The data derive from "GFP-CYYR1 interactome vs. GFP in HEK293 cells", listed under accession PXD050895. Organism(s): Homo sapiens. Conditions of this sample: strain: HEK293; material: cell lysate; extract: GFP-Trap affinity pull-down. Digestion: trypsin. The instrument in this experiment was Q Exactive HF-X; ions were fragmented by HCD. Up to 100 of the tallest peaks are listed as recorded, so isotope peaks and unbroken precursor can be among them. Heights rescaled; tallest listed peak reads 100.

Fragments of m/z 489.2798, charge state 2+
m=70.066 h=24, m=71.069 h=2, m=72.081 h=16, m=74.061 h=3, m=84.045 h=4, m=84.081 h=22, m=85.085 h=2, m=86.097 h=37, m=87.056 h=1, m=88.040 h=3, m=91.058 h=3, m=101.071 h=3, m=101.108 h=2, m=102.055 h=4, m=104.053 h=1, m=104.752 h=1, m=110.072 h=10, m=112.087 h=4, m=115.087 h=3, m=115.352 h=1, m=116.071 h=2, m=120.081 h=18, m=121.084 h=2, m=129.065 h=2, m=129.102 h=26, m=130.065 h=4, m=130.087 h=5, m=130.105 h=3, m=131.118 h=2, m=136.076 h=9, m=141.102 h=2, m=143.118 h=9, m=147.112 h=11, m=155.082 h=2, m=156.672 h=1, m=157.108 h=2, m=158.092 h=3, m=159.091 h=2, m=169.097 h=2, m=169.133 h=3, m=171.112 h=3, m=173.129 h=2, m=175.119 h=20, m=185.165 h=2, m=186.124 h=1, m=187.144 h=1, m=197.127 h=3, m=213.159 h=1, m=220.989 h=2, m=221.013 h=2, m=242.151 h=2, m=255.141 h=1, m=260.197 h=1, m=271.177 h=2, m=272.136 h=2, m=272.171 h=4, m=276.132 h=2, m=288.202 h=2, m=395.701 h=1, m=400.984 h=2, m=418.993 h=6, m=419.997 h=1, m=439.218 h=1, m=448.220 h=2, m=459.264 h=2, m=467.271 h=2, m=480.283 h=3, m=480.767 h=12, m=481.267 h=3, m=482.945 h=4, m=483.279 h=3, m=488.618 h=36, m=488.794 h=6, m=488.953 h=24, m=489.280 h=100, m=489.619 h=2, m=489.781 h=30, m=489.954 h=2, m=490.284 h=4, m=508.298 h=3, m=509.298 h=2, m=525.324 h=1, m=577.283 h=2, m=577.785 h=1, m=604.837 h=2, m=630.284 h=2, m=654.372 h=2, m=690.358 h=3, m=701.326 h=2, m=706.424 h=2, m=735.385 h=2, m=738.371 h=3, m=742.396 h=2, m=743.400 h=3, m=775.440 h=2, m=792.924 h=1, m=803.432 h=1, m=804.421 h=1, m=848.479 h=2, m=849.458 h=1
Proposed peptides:
#1 RDGTFLIR	0.98
PTMs: none
Monoisotopic mass: 976.5454 Da
Matched intensity: 43%
Species: Homo sapiens
Stretches of unproven order: R1-D2, G3-F5
Peak assignments: imm(T) (74.06), imm(L/I) (86.10), imm(D) (88.04), imm(R-NH3) (112.09), imm(F) (120.08), imm(F) isotope (121.08), y1-H2O (157.11), y1-NH3 (158.09), y1 (175.12), y2-NH3 (271.18), b2 (272.14), y2 (288.20), prec-H2O++ (480.28), prec-NH3++ (480.77), prec-NH3++ isotope (481.27), prec++ (489.28), prec++ isotope (489.78), prec++ 2nd isotope (490.28), b5 (577.28), b6 (690.36), y6 (706.42), b7 (803.43), y7-NH3 (804.42)